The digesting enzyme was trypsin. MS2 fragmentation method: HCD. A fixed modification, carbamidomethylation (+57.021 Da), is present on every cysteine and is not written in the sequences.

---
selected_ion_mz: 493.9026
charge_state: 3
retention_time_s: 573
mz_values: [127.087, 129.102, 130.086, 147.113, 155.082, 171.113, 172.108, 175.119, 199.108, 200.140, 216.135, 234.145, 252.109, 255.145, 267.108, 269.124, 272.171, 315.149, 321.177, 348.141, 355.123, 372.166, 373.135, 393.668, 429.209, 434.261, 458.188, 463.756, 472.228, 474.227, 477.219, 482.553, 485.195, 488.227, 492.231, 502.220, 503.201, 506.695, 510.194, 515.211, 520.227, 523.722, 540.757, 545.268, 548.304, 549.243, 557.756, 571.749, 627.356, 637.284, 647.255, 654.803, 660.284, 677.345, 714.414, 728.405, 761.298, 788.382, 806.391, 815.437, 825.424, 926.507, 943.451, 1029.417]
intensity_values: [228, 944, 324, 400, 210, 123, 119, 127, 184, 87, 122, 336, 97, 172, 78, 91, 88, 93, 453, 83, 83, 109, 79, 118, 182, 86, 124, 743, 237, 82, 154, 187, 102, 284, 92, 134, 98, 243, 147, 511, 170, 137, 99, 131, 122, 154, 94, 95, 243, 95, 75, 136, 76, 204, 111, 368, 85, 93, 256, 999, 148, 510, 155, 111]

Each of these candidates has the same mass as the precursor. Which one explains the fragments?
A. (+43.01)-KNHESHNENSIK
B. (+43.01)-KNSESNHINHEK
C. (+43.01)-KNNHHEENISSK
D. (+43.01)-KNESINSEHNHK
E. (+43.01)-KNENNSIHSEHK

C = (+43.01)-KNNHHEENISSK.

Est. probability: 0.99
Interpreted peaks:
- 129.102: y1-H2O
- 515.211: b8-NH3++
- 321.177: y3
- 147.113: y1
- 234.145: y2
- 130.086: y1-NH3
- 488.227: prec-NH3+++
- 806.391: y7
- 472.228: y8++
- 677.345: y6
- 520.227: b4-NH3
- 943.451: y8
- 510.194: int(HEEN)
- 523.722: b8++
- 654.803: y11++
- 458.188: b7-NH3++
- 548.304: y5
- 216.135: y2-H2O
- 172.108: b1
- 393.668: b6-NH3++
- 1029.417: b8-NH3
- 540.757: y9++
- 571.749: b9-NH3++
- 788.382: y7-H2O
- 269.124: b2-NH3
- 434.261: y4
- 355.123: int(EEN-H2O)
- 373.135: int(EEN)